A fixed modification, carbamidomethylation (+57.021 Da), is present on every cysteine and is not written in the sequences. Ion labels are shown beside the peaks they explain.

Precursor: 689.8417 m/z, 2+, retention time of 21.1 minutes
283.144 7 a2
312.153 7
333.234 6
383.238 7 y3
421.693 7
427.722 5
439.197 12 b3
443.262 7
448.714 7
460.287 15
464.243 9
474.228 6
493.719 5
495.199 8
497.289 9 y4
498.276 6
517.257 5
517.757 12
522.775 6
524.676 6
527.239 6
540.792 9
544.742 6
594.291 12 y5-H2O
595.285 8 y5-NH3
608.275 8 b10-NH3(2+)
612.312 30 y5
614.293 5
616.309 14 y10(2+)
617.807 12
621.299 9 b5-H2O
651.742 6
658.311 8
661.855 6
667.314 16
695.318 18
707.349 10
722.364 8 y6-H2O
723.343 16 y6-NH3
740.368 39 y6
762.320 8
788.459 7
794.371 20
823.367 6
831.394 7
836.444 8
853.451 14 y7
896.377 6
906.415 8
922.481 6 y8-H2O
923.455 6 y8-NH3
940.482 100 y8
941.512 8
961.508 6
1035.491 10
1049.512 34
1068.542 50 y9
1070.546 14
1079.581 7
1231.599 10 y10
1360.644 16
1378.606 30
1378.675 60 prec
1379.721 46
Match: FYQSLQDNHVK (confidence 0.99)
Formula: C62H91N17O19
Share of listed intensity explained: 48%
Bond coverage: 8 of 10

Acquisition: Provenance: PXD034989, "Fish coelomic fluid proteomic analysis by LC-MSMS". Enzymatic digestion was performed using trypsin. Instrument: timsTOF Pro.